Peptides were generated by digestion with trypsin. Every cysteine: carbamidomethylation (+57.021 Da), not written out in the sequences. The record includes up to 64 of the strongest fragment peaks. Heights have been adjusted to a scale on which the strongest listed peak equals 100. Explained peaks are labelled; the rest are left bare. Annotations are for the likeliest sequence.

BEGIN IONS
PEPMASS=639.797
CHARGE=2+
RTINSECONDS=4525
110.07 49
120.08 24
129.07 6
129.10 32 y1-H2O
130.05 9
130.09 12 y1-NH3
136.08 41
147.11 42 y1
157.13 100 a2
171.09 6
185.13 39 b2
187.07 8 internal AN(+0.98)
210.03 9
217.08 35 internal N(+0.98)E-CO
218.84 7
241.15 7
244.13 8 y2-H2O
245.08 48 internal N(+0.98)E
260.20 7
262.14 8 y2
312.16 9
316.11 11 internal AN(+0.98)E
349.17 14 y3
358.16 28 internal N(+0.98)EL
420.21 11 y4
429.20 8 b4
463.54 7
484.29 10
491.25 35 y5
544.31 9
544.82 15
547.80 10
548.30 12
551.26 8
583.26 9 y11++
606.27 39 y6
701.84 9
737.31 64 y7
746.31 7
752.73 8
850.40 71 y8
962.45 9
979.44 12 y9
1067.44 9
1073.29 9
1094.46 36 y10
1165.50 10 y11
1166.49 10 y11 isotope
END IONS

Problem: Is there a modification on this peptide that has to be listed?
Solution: Yes. Mods: deamidation on N3.

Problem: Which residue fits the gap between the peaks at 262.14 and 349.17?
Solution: A gap of 87.03 fits serine (S), residue mass 87.03.

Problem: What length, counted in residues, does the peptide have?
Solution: Length: 12 residues.

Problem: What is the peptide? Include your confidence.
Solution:
1. LAN(+0.98)ELMDAASDK - 0.99

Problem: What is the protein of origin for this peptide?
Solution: Small ribosomal subunit protein uS7 (rpsG, P66609, Helicobacter pylori), residues 119 to 130.

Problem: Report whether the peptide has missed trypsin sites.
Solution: Zero missed sites.